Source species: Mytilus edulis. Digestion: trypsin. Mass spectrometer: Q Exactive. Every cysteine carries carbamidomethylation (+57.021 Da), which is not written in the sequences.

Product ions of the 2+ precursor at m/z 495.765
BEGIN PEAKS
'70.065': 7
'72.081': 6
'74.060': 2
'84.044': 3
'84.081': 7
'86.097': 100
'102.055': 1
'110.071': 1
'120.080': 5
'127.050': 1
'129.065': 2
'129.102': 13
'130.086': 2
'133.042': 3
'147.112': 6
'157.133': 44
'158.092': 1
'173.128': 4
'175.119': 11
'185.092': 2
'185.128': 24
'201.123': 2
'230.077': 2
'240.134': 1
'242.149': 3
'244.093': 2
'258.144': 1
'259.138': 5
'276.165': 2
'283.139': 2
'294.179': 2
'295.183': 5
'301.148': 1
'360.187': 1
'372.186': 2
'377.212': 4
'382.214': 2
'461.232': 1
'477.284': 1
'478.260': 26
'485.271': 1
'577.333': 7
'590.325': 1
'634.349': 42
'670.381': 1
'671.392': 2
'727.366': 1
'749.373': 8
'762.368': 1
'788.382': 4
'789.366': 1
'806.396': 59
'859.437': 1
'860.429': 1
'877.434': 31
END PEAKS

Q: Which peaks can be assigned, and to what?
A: 175.119: y(1) | 276.165: y(2) | 377.212: y(3) | 478.260: y(4) | 577.333: y(5) | 634.349: y(6) | 749.373: y(7) | 806.396: y(8) | 877.434: y(9) | 185.128: b(2) | 242.149: b(3) | 158.092: y(1)-NH3 | 259.138: y(2)-NH3 | 360.187: y(3)-NH3 | 461.232: y(4)-NH3 | 788.382: y(8)-H2O | 789.366: y(8)-NH3 | 157.133: a(2) | 129.065: internal-AG | 173.128: internal-VT-CO | 201.123: internal-VT | 230.077: internal-GDG | 240.134: internal-GVT-H2O | 244.093: internal-AGD | 258.144: internal-GVT | 72.081: imm(V) | 74.060: imm(T) | 86.097: imm(L/I)

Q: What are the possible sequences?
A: LAGDGVTTTR, 0.99

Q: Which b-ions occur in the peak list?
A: b2 and b3.

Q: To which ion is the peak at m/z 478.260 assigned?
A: The signal at m/z 478.260 corresponds to y(4), namely the last 4 residues (TTTR), charge 1+.